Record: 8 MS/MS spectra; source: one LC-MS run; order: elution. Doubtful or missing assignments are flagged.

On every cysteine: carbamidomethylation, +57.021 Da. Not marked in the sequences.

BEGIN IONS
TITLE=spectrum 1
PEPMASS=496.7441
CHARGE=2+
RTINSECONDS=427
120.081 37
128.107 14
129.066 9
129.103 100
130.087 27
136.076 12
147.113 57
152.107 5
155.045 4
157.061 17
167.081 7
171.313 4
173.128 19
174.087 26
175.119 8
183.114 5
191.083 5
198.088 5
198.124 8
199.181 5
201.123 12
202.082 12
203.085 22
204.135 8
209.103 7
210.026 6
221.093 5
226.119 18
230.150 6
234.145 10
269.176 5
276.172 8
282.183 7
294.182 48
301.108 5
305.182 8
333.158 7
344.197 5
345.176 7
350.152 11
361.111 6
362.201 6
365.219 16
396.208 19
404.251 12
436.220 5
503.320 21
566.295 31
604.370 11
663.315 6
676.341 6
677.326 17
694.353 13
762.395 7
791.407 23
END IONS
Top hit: NSPQGFQSK 95%
Explained intensity: 51%; Bonds covered: 6 of 8; Precursor neutral mass: 991.474 Da; Order not shown by the fragments: N1-S2, G5-F6
Interpreted peaks: 120.081 -> imm F, 129.103 -> y1-18, 130.087 -> y1-17, 147.113 -> y1, 174.087 -> a2, 202.082 -> b2, 234.145 -> y2, 333.158 -> internal QGF, 344.197 -> y3-18, 345.176 -> y3-17, 362.201 -> y3, 396.208 -> y7^2+, 566.295 -> y5, 676.341 -> y6-18, 677.326 -> y6-17, 694.353 -> y6, 791.407 -> y7

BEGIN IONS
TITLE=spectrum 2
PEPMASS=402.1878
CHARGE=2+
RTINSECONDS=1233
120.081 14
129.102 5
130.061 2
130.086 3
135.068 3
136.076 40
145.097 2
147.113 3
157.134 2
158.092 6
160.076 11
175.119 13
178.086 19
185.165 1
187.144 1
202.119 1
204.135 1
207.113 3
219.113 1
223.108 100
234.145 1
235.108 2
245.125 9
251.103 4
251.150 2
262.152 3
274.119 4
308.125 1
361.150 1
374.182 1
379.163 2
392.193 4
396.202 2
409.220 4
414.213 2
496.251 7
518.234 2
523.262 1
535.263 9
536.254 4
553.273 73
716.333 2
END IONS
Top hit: no confident match
Precursor neutral mass: 802.361 Da

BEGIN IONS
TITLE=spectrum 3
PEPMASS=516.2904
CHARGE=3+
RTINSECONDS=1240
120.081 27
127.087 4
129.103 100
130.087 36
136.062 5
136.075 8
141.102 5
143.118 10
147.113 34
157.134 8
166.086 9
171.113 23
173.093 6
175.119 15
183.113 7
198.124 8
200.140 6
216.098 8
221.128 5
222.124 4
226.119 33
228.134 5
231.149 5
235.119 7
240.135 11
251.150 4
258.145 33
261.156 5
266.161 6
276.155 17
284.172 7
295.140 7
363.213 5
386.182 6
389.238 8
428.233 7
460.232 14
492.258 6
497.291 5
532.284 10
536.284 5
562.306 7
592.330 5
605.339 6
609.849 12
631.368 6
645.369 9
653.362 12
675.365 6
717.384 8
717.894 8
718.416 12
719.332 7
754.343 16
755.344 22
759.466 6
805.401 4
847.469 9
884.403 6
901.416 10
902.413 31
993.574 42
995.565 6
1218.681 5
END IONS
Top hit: IGASPQPHKEILEK 99%
Explained intensity: 51%; Bonds covered: 10 of 13; Precursor neutral mass: 1545.849 Da; Order not shown by the fragments: P5-Q6, P7-H8, E10-I11
Interpreted peaks: 129.103 -> y1-18, 130.087 -> y1-17, 143.118 -> a2, 147.113 -> y1, 171.113 -> b2, 216.098 -> internal GAS, 258.145 -> y2-18, 276.155 -> y2, 363.213 -> internal PHK, 389.238 -> y3, 460.232 -> internal PQPH, 492.258 -> internal PHKE, 497.291 -> y8^2+, 536.284 -> b6-18, 605.339 -> internal PHKEI, 609.849 -> y10^2+, 631.368 -> y5, 653.362 -> y11^2+, 717.384 -> y13^2+, 759.466 -> y6, 993.574 -> y8, 1218.681 -> y10

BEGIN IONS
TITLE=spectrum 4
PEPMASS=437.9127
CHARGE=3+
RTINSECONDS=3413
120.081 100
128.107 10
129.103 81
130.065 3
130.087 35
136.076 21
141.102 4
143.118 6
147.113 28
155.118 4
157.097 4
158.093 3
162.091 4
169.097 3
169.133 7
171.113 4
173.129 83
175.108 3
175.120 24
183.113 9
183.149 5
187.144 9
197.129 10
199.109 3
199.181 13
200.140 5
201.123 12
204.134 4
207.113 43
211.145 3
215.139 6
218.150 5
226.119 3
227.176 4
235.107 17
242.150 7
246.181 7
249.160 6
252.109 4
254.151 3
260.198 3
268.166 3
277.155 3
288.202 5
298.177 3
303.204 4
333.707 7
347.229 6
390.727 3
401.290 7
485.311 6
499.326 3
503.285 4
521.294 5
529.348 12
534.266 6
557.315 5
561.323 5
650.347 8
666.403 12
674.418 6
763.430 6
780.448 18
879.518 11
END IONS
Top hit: no reliable match
Precursor neutral mass: 1310.716 Da

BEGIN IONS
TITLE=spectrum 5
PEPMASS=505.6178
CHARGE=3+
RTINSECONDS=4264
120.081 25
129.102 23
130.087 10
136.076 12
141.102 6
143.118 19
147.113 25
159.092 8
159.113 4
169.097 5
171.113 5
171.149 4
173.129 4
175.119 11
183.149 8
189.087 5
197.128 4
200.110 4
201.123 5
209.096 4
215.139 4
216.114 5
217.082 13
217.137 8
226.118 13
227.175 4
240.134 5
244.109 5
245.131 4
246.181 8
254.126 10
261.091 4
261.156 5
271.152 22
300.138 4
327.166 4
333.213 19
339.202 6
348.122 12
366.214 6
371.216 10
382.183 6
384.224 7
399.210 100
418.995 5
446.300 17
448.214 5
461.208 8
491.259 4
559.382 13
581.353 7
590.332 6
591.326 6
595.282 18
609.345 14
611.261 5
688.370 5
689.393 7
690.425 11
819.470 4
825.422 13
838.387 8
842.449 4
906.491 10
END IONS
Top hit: NRQPLSEMLISVK 99%
Explained intensity: 65%; Bonds covered: 10 of 12; Precursor neutral mass: 1513.832 Da; Order not shown by the fragments: N1-R2, P4-L5
Interpreted peaks: 129.102 -> y1-18, 130.087 -> y1-17, 147.113 -> y1, 173.129 -> internal LS-28, 189.087 -> internal SE-28, 200.110 -> b3^2+, 201.123 -> internal LS, 215.139 -> y4-17^2+, 217.082 -> internal SE, 217.137 -> internal ML-28, 226.118 -> internal QP, 227.175 -> internal LI, 245.131 -> internal ML, 246.181 -> y2, 254.126 -> b2-17, 261.091 -> internal EM, 271.152 -> b2, 333.213 -> y3, 339.202 -> internal QPL, 348.122 -> internal SEM, 371.216 -> a3, 382.183 -> b3-17, 399.210 -> b3, 446.300 -> y4, 461.208 -> internal LSEM, 559.382 -> y5, 581.353 -> a5, 609.345 -> b5, 690.425 -> y6, 819.470 -> y7, 825.422 -> b7, 906.491 -> y8

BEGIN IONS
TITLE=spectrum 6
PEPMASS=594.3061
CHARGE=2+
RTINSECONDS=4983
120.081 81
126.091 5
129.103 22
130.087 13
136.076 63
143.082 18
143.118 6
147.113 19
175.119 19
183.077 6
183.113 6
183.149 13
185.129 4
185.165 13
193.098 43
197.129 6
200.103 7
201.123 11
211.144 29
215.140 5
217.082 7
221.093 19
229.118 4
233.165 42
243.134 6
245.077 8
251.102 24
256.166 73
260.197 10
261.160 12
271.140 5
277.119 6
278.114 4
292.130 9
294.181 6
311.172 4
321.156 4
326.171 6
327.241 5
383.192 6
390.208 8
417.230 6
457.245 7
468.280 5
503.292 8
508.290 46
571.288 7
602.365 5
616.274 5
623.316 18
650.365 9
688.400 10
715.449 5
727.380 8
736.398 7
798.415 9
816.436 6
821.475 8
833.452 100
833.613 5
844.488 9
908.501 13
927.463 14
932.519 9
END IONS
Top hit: LFEAGVNYFK 90%
Explained intensity: 32%; Bonds covered: 7 of 9; Precursor neutral mass: 1186.598 Da; Order not shown by the fragments: L1-F2, G5-V6
Interpreted peaks: 120.081 -> imm F, 129.103 -> y1-18, 130.087 -> y1-17, 136.076 -> imm Y, 147.113 -> y1, 233.165 -> a2, 261.160 -> b2, 271.140 -> internal GVN, 294.181 -> y2, 457.245 -> y3, 571.288 -> y4, 727.380 -> y6, 798.415 -> y7, 927.463 -> y8

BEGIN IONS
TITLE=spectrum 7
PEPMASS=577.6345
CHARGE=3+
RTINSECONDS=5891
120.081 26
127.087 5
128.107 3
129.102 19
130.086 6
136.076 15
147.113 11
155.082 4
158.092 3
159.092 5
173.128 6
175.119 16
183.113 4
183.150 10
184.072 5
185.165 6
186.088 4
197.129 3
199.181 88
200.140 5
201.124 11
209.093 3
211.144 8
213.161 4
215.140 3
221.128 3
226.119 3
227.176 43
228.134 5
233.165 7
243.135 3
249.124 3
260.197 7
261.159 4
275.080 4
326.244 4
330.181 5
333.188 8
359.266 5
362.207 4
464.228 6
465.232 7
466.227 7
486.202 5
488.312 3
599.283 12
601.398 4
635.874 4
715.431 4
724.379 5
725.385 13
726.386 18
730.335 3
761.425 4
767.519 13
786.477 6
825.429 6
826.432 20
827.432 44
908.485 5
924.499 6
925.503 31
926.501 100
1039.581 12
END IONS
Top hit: LPLCDMSQANLEVLK 90%
Explained intensity: 14%; Bonds covered: 10 of 14; Precursor neutral mass: 1729.882 Da; Order not shown by the fragments: L1-P2, L3-D5, S7-Q8
Interpreted peaks: 129.102 -> y1-18, 130.086 -> y1-17, 147.113 -> y1, 183.150 -> a2, 211.144 -> b2, 260.197 -> y2, 359.266 -> y3, 488.312 -> y4, 599.283 -> b5, 601.398 -> y5, 715.431 -> y6, 730.335 -> b6, 786.477 -> y7

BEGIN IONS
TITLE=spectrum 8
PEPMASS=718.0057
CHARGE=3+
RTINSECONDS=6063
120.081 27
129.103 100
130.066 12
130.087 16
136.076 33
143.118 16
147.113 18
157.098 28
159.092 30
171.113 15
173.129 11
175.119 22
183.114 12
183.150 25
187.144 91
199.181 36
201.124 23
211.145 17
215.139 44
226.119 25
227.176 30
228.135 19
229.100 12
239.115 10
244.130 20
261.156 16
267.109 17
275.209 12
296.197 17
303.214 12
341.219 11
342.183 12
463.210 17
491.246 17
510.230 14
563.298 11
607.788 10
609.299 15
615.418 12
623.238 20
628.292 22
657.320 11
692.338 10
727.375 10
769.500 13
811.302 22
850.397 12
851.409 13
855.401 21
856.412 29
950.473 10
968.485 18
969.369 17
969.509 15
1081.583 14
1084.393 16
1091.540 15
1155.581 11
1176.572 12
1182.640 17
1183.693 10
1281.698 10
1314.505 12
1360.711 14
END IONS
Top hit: TIVSLNPIMVDGTGMCGACR 90%
Explained intensity: 23%; Bonds covered: 8 of 19; Precursor neutral mass: 2150.995 Da; Order not shown by the fragments: T1-I2, V3-I8, M9-V10, G12-T13, G14-M15, G17-C19
Interpreted peaks: 175.119 -> y1, 187.144 -> a2, 215.139 -> b2, 296.197 -> b3-18, 342.183 -> internal PIM, 463.210 -> y4, 623.238 -> y5, 811.302 -> y7, 969.369 -> y9, 1084.393 -> y10, 1314.505 -> y12
Likely interfering peptide: VGSVEHPMLPEHYIQWIEVHTENK [z=4] - 147.113 -> y1, 157.098 -> b2, 244.130 -> b3, 261.156 -> y2, 491.246 -> y4, 609.299 -> b6, 727.375 -> y6, 856.412 -> y7, 950.473 -> b9, 1155.581 -> y9, 1176.572 -> b11

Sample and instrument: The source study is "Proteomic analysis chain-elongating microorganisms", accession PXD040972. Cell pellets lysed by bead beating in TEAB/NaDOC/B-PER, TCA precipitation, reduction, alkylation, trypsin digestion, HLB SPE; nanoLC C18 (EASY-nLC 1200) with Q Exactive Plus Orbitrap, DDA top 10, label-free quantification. The digest was prepared with trypsin. Fragmentation was carried out by HCD.